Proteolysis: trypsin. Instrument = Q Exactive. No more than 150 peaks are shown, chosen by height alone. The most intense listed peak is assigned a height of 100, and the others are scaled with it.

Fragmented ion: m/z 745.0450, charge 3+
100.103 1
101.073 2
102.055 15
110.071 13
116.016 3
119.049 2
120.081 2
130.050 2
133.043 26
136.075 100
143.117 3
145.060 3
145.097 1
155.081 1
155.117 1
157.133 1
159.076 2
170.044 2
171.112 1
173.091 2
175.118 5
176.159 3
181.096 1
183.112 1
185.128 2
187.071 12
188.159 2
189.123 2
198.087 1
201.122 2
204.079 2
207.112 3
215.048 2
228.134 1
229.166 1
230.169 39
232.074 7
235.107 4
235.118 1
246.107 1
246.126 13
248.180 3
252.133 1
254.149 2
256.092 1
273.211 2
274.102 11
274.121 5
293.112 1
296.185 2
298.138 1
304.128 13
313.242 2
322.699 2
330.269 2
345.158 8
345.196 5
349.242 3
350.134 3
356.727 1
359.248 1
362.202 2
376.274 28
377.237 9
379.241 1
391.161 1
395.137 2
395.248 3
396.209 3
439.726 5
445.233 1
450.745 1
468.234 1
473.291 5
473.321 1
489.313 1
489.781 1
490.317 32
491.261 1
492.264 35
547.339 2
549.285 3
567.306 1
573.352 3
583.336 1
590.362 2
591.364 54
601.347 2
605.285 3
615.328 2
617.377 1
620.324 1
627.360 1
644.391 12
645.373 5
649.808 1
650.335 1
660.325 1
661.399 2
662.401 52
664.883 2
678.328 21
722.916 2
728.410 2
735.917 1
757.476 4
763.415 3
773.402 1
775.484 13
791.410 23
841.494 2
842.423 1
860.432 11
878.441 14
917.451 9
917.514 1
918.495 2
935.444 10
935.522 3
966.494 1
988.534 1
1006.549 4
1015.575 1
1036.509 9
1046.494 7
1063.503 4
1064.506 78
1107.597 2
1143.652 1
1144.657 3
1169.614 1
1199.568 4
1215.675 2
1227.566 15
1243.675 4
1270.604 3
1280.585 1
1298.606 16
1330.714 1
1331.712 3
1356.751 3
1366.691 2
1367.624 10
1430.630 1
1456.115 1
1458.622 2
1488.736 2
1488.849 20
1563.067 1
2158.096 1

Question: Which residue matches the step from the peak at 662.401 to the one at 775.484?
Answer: Between the peaks lies a gap of 113.083, matching leucine or isoleucine (L/I), for which the residue mass is 113.084.

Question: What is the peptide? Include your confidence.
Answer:
1. (+229.16)-FN(+0.98)GELSGEYAC(+57.02)LATNK(+229.16) (almost certain, 99%)

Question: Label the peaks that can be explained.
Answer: 376.274 y1, 490.317 y2, 591.364 y3, 296.185 y3++, 662.401 y4, 775.484 y5, 935.522 y6, 1006.549 y7, 1169.614 y8, 377.237 b1, 492.264 b2, 549.285 b3, 678.328 b4, 791.410 b5, 878.441 b6, 1064.506 b8, 1227.566 b9, 1298.606 b10, 1458.622 b11, 359.248 y1-NH3, 473.291 y2-NH3, 573.352 y3-H2O, 644.391 y4-H2O, 645.373 y4-NH3, 322.699 y4-H2O++, 757.476 y5-H2O, 379.241 y5-H2O++, 918.495 y6-NH3, 988.534 y7-H2O, 773.402 b5-H2O, 860.432 b6-H2O, 917.451 b7-H2O, 1046.494 b8-H2O, 1280.585 b10-H2O, 349.242 a1, 650.335 a4, 763.415 a5, 1036.509 a8, 1199.568 a9, 1270.604 a10, 145.060 int(SG), 145.097 int(AT-CO), 155.081 int(AT-H2O), 157.133 int(LA-CO), 159.076 int(GE-CO), 173.091 int(AT), 183.112 int(LS-H2O), 185.128 int(LA), 187.071 int(GE), 201.122 int(LS), 204.079 int(AC(+57.02)-CO), 207.112 int(YA-CO), 232.074 int(AC(+57.02)), 235.107 int(YA), 246.126 int(C(+57.02)L-CO), 256.092 int(SGE-H2O), 274.102 int(SGE), 274.121 int(C(+57.02)L), 293.112 int(EY), 345.158 int(AC(+57.02)L), 350.134 int(GEY), 395.137 int(YAC(+57.02)), 102.055 imm E, 120.081 imm F, 133.043 imm C(cam), 136.075 imm Y, 230.169 tag ion

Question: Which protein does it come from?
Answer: protein-tyrosine-phosphatase (NEMVEDRAFT_v1g205787, A7S2I3), residues 691 to 706.

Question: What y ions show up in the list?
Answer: y1, y2, y3, y4, y5, y6, y7 and y8.